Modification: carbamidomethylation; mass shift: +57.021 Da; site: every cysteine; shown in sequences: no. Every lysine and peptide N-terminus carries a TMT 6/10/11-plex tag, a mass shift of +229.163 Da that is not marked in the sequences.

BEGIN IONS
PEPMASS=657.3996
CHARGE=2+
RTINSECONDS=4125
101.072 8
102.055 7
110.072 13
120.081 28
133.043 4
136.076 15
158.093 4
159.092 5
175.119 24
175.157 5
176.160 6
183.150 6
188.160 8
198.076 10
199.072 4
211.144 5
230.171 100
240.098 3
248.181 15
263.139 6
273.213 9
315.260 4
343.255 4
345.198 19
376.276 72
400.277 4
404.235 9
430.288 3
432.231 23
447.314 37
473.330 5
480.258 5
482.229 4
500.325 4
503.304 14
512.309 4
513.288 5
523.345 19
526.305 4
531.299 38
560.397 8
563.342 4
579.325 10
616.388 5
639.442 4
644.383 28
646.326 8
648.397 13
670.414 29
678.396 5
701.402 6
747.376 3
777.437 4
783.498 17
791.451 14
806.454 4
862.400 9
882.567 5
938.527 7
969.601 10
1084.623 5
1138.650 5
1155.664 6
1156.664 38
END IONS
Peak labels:
120.081  imm(F)
230.171  cleaved tag
345.198  b1+
376.276  y1+
404.235  a2+
432.231  b2+
503.304  a3+
513.288  b3-H2O+
523.345  y2+
531.299  b3+
616.388  a4+
644.383  b4+
648.397  prec-H2O++
670.414  y3+
783.498  y4+
791.451  b5+
882.567  y5+
938.527  b6+
969.601  y6+
Top candidate: DSVIFFK - leaning; or DSVLFFK - doubtful

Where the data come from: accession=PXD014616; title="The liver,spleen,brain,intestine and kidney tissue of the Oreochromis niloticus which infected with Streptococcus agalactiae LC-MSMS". Species: Oreochromis niloticus niloticus. Conditions of this sample: fraction: 5. Digestion: trypsin. Acquisition: HCD on Q Exactive.